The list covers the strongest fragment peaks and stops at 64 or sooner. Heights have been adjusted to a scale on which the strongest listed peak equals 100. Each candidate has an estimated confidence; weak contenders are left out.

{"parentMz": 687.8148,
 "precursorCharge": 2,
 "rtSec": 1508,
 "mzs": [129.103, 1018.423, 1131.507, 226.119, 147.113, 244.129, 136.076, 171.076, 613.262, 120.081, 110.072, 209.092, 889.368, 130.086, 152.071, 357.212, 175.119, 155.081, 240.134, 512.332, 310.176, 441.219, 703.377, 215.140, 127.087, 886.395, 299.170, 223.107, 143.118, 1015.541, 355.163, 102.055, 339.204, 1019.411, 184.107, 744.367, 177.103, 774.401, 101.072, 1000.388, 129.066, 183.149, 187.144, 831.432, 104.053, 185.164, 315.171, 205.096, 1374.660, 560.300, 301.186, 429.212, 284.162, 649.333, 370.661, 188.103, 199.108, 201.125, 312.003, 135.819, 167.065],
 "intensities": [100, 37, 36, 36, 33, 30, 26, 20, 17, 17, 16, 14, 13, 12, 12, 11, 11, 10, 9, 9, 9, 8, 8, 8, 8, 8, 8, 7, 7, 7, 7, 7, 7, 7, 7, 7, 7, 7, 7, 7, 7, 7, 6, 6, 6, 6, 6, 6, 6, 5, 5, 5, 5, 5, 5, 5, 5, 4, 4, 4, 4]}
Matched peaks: y(1) (147.113) | y(2) (310.176) | y(3) (441.219) | y(5) (613.262) | y(7) (889.368) | y(8) (1018.423) | y(9) (1131.507) | b(2) (244.129) | b(3) (357.212) | y(1)-H2O (129.103) | y(1)-NH3 (130.086) | y(8)-H2O (1000.388) | b(2)-H2O (226.119) | b(3)-H2O (339.204) | b(6)-H2O (744.367) | Imm-E (102.055) | Imm-M (104.053) | Imm-F (120.081) | Imm-Y (136.076)
Possible identities:
1. DKIEFEGDMYK | 0.99
Chemical formula: C61H91N13O21S
Error: -1.7 ppm
Matched intensity: 57%
Bond coverage: 7 of 10
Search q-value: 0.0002

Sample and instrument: Organisms in this study: Anaerostipes caccae and Pseudoramibacter alactolyticus. Recorded for this sample: material: cells; time: mid-exponential phase. The enzyme used for digestion was trypsin. Spectra were acquired by HCD fragmentation; the instrument was Q Exactive.